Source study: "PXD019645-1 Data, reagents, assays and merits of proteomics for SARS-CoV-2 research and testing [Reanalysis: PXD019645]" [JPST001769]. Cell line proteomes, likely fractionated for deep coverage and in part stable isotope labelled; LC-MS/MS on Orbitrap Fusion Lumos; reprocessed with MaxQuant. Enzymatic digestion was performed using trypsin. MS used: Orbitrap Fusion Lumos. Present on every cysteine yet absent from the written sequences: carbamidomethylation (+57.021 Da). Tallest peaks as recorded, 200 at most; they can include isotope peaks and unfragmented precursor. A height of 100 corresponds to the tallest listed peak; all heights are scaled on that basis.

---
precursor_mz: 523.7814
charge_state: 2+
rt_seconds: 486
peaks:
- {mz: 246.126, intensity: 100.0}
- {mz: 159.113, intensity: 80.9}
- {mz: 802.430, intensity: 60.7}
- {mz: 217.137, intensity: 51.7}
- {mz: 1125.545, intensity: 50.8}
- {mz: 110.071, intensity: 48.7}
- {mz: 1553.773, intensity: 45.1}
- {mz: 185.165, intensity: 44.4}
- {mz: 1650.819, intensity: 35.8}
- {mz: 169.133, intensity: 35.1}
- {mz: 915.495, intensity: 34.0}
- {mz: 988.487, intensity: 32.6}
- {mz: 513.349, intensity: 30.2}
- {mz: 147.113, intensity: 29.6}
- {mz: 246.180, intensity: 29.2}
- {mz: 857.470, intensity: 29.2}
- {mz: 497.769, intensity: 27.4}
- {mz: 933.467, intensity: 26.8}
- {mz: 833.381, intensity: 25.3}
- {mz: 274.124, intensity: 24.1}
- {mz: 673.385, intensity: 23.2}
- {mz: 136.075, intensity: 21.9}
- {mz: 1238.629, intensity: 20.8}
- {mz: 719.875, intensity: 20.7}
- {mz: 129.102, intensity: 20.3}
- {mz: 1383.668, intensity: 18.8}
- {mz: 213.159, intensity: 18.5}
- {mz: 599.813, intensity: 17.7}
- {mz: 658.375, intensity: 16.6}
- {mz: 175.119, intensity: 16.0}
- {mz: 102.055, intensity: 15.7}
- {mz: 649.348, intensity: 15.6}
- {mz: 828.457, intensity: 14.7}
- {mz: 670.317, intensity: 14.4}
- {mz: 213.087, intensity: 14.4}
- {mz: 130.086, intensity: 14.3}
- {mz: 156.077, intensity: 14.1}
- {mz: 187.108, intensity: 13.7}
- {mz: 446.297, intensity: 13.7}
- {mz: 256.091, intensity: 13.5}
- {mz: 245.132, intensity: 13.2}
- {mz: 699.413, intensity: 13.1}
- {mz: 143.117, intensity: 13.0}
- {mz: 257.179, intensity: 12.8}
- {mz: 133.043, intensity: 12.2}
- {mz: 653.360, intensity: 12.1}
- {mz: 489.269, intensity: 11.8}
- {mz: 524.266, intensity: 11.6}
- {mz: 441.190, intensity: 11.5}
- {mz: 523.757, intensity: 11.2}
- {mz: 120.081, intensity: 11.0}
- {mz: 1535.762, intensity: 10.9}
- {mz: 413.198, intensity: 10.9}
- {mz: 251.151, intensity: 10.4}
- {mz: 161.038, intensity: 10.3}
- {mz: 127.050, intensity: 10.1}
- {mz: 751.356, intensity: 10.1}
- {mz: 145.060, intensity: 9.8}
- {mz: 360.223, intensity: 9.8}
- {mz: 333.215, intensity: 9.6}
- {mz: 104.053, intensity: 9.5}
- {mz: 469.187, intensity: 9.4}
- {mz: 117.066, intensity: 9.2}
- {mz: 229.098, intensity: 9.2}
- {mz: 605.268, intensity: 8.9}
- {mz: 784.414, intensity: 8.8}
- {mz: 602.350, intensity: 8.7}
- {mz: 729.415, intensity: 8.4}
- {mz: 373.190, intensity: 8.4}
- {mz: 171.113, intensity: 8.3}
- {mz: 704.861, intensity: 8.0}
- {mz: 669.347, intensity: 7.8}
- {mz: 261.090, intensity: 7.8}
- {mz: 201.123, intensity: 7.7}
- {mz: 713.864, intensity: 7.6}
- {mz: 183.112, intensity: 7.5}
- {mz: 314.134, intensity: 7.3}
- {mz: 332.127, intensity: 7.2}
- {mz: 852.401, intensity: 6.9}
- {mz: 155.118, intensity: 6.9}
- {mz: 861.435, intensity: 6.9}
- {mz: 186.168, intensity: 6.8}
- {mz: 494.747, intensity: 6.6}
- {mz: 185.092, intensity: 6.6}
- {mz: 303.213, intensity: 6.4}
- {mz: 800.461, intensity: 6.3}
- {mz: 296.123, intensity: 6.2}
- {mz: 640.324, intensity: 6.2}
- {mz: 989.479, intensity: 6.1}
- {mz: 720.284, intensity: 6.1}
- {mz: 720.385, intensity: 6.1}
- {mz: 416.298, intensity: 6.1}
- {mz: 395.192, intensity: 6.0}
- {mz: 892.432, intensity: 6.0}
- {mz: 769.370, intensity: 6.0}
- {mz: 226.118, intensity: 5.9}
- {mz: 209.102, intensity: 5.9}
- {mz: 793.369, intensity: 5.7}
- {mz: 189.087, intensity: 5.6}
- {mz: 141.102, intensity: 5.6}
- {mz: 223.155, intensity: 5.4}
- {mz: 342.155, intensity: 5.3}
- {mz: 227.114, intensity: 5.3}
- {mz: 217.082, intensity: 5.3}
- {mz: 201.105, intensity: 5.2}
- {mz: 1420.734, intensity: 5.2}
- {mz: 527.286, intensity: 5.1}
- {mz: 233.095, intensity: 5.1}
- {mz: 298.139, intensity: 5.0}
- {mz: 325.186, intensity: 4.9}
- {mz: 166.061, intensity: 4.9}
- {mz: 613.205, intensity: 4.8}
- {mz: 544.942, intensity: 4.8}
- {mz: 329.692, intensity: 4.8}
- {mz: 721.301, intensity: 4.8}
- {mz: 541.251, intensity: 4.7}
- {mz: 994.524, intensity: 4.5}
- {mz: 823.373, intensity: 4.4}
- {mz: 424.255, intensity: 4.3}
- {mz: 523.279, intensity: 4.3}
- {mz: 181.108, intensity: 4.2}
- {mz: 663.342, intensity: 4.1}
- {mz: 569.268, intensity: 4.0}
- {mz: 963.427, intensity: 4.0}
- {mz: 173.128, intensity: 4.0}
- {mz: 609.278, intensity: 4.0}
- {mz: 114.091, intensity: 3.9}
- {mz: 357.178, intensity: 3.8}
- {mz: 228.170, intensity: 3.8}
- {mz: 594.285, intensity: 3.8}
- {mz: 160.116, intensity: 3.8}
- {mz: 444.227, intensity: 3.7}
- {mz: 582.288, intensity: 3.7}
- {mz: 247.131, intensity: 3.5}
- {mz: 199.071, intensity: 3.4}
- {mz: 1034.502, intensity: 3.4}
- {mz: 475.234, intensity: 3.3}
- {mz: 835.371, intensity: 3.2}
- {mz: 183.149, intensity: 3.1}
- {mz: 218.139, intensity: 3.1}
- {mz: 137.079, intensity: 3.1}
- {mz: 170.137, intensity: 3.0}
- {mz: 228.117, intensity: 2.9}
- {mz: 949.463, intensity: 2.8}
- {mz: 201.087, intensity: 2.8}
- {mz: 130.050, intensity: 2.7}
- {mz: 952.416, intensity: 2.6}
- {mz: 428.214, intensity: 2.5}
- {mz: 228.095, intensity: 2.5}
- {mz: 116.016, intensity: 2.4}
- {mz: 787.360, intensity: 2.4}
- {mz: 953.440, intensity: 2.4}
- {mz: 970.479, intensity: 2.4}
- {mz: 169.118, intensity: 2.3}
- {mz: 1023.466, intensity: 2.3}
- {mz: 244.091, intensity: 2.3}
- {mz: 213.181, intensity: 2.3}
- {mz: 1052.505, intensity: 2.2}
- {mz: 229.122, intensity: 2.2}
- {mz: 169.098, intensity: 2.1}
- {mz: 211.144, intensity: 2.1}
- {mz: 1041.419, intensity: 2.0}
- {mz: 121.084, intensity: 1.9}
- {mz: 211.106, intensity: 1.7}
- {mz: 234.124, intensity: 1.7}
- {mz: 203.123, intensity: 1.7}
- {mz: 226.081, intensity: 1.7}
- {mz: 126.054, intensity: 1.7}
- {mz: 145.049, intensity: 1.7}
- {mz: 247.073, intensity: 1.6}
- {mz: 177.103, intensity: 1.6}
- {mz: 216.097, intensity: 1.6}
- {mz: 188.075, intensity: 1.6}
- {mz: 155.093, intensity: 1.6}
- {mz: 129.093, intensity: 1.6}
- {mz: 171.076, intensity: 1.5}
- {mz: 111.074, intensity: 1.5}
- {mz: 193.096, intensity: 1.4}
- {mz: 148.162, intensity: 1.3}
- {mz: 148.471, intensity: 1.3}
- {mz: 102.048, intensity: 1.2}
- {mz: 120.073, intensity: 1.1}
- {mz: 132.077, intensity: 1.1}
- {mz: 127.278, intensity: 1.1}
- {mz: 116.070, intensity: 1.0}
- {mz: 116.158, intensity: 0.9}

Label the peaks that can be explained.
y1 +K = 147.113 | y2 +V = 246.180 | y3 +N = 360.223 | y4 +E = 489.269 | y5 +I = 602.350 | y6 +A = 673.385 | y7 +E = 802.430 | y8 +M = 933.467 | b2 +IM = 245.132 | y1-H2O = 129.102 | y1-NH3 = 130.086 | y2-H2O = 228.170 | y7-H2O = 784.414 | a2 = 217.137 | immonium E = 102.055 | immonium M = 104.053 | a2 13C = 218.139

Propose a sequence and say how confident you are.
* IMEAIENVK, 99%

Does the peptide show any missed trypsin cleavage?
No.

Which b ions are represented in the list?
b2.

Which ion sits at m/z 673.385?
The ion y6 accounts for m/z 673.385: the last 6 residues (AIENVK), charge 1+.

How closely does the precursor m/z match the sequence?
theoretical_mz=523.7812; error=+0.4 ppm.